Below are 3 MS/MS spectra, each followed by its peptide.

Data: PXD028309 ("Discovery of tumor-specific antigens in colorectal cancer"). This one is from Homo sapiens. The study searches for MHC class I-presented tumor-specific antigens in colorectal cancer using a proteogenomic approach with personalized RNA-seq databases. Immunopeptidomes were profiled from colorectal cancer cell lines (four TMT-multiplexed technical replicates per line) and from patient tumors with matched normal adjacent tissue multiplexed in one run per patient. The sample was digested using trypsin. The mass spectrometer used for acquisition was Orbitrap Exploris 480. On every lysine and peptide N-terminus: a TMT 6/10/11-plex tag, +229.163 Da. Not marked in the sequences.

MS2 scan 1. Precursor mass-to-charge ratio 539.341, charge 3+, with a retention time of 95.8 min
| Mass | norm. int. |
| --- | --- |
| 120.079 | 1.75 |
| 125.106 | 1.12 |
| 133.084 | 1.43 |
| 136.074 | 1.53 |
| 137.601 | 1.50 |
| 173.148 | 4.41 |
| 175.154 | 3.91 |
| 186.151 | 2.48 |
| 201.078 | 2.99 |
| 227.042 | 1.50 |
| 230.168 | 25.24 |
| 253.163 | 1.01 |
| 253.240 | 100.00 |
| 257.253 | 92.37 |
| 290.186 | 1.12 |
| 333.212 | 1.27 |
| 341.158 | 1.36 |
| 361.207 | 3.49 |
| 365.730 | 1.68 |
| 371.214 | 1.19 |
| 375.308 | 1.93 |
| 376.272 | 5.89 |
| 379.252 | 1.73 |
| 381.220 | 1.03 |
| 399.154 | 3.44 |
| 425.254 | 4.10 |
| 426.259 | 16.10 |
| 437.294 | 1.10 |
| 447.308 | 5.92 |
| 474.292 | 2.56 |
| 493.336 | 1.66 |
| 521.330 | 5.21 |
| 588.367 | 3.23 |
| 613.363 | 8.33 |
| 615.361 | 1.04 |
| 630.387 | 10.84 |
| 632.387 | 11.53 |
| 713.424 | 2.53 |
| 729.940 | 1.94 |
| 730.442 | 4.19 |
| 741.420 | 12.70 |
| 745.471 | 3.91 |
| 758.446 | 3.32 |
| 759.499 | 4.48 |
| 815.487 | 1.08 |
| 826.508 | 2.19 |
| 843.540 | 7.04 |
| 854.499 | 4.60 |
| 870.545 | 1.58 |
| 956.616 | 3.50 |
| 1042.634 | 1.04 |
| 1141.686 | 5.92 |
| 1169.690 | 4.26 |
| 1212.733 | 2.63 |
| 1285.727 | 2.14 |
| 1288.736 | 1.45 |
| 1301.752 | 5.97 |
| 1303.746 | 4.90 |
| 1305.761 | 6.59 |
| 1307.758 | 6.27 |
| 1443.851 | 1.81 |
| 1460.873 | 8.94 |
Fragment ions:
ion	m/z
y1	376.272
y2	447.308
y4	632.387
y5	745.471
b1	361.207
b2	474.292
b3	630.387
b4	758.446
b8	1169.690
y4-NH3	615.361
b3-NH3	613.363
b4-NH3	741.420
b4-NH3++	371.214
b5-NH3	854.499
a1	333.212
intact tag	230.168
Peptide: MLRQIIGQAK
Certainty: firm, 99%
Elemental formula: C66[13C]8H132N18[15N]2O17S; Intensity explained: 24%; Backbone bonds with an ion: 8 of 9; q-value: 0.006; From protein: Cytochrome c oxidase subunit NDUFA4 (NDUFA4, O00483); Protein positions: 1-10

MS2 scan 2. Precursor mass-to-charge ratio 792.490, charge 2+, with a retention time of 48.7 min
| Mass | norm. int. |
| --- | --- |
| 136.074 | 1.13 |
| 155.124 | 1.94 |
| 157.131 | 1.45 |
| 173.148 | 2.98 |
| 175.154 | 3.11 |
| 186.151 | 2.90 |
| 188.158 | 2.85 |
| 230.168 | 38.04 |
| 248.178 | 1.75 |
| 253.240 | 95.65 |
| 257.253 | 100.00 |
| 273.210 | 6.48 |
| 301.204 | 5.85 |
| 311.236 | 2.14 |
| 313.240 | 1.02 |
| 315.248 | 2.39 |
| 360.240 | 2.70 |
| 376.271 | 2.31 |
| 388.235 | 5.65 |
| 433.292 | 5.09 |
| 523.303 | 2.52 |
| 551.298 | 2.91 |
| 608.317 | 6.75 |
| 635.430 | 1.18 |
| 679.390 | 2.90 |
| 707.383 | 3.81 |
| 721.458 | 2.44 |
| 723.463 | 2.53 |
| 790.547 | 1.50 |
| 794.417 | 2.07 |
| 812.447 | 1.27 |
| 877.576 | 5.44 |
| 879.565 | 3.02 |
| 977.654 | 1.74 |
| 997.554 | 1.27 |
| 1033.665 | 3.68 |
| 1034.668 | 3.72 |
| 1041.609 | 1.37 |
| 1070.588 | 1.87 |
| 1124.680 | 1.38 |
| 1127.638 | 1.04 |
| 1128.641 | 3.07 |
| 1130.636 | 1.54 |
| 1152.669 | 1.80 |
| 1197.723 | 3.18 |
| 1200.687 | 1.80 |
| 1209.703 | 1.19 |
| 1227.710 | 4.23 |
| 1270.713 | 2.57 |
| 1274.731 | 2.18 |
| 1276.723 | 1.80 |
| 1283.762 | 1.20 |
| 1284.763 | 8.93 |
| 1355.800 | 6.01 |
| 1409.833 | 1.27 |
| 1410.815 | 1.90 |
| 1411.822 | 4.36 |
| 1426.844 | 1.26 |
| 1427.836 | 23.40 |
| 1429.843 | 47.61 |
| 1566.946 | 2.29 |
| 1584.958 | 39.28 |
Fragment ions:
ion	m/z
y1	376.271
y2	433.292
y3	790.547
y4	877.576
y6	1033.665
y8	1283.762
b1	301.204
b2	388.235
b3	551.298
b4	608.317
b5	707.383
b6	794.417
a1	273.210
a2	360.240
a3	523.303
a5	679.390
immonium Y	136.074
intact tag	230.168
y6 13C	1034.668
Peptide: ASYGVSKGK
Certainty: good, 90%
Elemental formula: C63[13C]12H125N14[15N]3O19; Intensity explained: 21%; Backbone bonds with an ion: 8 of 8; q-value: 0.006; From protein: Heterogeneous nuclear ribonucleoprotein U (HNRNPU, Q00839); Protein positions: 325-333

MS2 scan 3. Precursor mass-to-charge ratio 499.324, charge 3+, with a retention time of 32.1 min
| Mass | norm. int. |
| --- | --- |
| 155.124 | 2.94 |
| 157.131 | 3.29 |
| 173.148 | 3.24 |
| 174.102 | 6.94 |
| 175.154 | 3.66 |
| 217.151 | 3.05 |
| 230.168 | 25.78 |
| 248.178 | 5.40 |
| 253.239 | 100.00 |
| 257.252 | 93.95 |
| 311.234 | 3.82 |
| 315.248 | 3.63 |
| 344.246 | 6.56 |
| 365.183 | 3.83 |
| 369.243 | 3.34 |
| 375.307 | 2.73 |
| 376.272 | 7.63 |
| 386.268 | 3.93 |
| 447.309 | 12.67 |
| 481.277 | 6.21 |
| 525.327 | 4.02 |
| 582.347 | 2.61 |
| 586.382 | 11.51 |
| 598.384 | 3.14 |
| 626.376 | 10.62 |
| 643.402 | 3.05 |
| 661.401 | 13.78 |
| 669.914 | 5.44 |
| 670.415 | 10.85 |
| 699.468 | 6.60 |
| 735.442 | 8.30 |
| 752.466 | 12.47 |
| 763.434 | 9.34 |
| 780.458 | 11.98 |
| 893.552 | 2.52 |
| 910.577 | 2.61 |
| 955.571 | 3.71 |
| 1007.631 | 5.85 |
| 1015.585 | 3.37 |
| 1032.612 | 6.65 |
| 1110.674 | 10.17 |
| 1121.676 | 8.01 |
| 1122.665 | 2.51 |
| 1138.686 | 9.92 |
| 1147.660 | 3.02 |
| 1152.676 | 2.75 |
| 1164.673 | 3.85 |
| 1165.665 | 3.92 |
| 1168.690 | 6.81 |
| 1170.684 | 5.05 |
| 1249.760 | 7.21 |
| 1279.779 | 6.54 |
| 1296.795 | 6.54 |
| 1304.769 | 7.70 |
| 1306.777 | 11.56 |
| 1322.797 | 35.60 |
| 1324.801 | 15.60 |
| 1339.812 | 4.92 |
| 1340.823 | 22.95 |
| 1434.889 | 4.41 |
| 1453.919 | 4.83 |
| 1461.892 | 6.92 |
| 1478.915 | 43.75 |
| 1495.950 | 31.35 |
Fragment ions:
ion	m/z
y1	376.272
y2	447.309
y8	1110.674
b1	386.268
b4	643.402
b5	780.458
b6	893.552
b7++	525.327
y3-NH3	586.382
y4-NH3	699.468
b4-NH3	626.376
b5-NH3	763.434
b7-NH3	1032.612
a5	752.466
precursor	1495.950
intact tag	230.168
Peptide: RVGTHIRAK
Certainty: good, 90%
Elemental formula: C60[13C]8H120N20[15N]2O15; Intensity explained: 24%; Backbone bonds with an ion: 6 of 8; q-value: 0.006; From protein: Large ribosomal subunit protein eL36 (RPL36, Q9Y3U8); Protein positions: 76-84